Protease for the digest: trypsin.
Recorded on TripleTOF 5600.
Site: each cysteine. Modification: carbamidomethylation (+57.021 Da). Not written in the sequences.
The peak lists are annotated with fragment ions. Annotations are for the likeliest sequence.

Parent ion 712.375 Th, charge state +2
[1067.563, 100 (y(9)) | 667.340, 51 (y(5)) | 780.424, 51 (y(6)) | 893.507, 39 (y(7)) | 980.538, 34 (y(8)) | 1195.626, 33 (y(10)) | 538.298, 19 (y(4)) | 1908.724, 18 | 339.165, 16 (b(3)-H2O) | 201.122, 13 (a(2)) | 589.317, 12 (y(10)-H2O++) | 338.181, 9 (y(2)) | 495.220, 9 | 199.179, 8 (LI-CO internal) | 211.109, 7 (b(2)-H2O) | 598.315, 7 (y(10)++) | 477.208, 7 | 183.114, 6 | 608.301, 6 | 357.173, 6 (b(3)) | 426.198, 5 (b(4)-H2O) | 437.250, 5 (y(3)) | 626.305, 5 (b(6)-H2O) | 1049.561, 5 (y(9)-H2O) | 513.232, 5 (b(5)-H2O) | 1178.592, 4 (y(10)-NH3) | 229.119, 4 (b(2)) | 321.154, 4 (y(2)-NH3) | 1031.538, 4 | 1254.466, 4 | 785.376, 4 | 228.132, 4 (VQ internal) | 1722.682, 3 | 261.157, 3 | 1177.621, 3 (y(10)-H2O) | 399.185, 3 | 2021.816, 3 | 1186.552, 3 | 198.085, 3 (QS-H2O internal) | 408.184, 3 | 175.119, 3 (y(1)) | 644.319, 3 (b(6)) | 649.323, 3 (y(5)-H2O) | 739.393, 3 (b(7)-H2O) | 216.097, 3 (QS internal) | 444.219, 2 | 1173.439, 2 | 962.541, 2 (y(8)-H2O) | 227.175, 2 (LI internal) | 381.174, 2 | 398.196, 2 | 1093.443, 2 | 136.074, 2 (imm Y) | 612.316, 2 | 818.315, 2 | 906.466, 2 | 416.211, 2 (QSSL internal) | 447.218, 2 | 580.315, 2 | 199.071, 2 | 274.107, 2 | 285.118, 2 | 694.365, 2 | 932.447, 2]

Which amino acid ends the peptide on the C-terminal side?
R, that is, arginine.

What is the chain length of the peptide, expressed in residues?
12 residues in total.

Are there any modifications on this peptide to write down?
No, none to report.

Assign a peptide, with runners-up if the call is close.
- EVQSSLIETVYR: near certain

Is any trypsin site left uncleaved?
No missed cleavages.

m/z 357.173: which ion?
m/z 357.173 corresponds to b(3), i.e. the first 3 residues (EVQ), charge 1+.

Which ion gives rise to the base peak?
The peak at m/z 1067.563 is assigned to y(9), which represents the last 9 residues (SSLIETVYR), charge 1+.

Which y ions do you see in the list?
y1, y2, y3, y4, y5, y6, y7, y8, y9 and y10.